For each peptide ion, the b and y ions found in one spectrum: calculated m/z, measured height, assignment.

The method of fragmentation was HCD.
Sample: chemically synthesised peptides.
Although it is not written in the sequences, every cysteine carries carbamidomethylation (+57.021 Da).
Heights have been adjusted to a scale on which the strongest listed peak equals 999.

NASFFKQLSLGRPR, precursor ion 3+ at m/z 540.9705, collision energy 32
175.119 52 y1
186.087 223 b2
273.119 61 b3
463.780 171 y8^2+
527.828 205 y9^2+
601.362 430 y10^2+
674.896 377 y11^2+
718.412 999 y12^2+
753.931 144 y13^2+

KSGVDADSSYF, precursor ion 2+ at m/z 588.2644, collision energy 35
166.086 999 y1
216.134 30 b2
244.129 21 b5^2+
279.648 10 b6^2+
329.150 293 y2
337.161 29 b7^2+
372.224 64 b4
487.251 83 b5
505.725 8 b10^2+
558.288 84 b6
673.315 107 b7
760.347 54 b8
847.379 299 b9
1010.443 101 b10

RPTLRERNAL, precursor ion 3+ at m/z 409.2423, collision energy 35
132.102 361 y1
203.139 79 y2
254.161 234 b2
312.701 139 b5^2+
355.209 185 b3
377.222 118 b6^2+
455.272 83 b7^2+
468.293 125 b4
473.283 112 y4
486.783 107 y8^2+
535.309 999 y9^2+
602.326 189 y5